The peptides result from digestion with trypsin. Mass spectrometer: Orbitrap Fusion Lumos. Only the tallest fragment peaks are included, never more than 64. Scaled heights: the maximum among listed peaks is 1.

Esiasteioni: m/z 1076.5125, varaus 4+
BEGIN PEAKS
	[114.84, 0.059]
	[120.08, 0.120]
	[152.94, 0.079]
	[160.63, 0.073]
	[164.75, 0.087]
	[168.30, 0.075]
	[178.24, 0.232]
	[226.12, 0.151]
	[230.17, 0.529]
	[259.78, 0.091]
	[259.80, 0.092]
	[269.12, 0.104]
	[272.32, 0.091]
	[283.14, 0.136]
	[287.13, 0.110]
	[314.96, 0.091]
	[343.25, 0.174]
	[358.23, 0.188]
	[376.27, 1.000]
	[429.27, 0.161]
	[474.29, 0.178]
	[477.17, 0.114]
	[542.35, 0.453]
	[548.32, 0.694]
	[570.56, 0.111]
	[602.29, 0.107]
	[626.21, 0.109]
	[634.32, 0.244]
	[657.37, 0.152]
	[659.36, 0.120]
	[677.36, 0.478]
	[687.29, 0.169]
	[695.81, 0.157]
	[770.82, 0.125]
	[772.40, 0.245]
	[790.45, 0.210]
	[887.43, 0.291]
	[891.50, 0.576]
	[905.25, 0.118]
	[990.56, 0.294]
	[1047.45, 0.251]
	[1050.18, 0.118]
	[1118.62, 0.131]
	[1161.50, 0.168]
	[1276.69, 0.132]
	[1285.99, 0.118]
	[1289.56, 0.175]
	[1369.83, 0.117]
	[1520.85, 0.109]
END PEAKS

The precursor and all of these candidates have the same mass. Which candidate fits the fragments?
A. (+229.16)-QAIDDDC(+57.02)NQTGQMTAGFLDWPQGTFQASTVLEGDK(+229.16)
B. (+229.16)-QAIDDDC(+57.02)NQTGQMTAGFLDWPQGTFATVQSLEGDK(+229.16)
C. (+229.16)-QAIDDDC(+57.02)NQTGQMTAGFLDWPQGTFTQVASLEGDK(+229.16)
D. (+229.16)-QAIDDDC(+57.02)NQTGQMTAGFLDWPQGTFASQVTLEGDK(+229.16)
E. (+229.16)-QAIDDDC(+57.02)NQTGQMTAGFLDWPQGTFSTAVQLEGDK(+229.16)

D

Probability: 99%
Peak assignments: 120.08 -> immonium F | 226.12 -> internal PQ | 230.17 -> whole tag | 269.12 -> internal QTG-18 | 283.14 -> internal PQG | 287.13 -> internal QTG | 358.23 -> b1 | 376.27 -> y1 | 429.27 -> b2 | 542.35 -> b3 | 548.32 -> y3 | 602.29 -> internal PQGTFA | 657.37 -> b4 | 659.36 -> y4-18 | 677.36 -> y4 | 772.40 -> b5 | 790.45 -> y5 | 887.43 -> b6 | 891.50 -> y6 | 990.56 -> y7 | 1047.45 -> b7 | 1118.62 -> y8 | 1161.50 -> b8 | 1276.69 -> y10 | 1289.56 -> b9